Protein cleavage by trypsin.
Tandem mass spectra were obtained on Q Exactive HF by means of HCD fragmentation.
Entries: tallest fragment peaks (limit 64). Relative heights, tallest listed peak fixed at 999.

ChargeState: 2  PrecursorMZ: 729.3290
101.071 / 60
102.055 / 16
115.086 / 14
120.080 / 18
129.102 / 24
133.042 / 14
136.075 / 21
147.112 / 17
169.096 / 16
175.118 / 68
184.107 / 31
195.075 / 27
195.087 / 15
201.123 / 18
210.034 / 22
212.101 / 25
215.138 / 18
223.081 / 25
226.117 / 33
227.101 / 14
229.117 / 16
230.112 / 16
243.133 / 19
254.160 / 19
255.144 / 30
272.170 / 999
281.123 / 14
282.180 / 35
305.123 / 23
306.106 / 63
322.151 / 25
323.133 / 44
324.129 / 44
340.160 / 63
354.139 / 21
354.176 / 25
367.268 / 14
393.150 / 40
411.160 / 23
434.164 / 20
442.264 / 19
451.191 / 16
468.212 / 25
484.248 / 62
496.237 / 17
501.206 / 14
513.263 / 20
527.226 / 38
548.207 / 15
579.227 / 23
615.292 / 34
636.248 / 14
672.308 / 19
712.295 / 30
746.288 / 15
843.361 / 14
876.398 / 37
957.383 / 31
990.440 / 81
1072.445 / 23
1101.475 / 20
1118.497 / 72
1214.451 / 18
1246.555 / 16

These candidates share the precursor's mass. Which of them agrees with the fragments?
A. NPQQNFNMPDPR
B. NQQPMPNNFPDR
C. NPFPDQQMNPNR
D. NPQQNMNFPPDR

Final answer: A, NPQQNFNMPDPR. Looking at matched b and y ions, we get 12 for A, 4 for B, 5 for C and 10 for D.

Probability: 99%
Peak identities: 101.071 [Imm-Q], 120.080 [Imm-F], 175.118 [y1], 184.107 [a2], 195.075 [b2-NH3], 212.101 [b2], 226.117 [int. PQ], 254.160 [y2-H2O], 255.144 [y2-NH3], 272.170 [y2], 322.151 [b3-H2O], 323.133 [b3-NH3], 340.160 [b3], 354.176 [int. PQQ], 451.191 [b4-NH3], 468.212 [b4], 484.248 [y4], 615.292 [y5], 672.308 [y11++], 712.295 [b6-NH3], 876.398 [y7], 957.383 [b8-NH3], 990.440 [y8], 1101.475 [y9-NH3], 1118.497 [y9], 1246.555 [y10]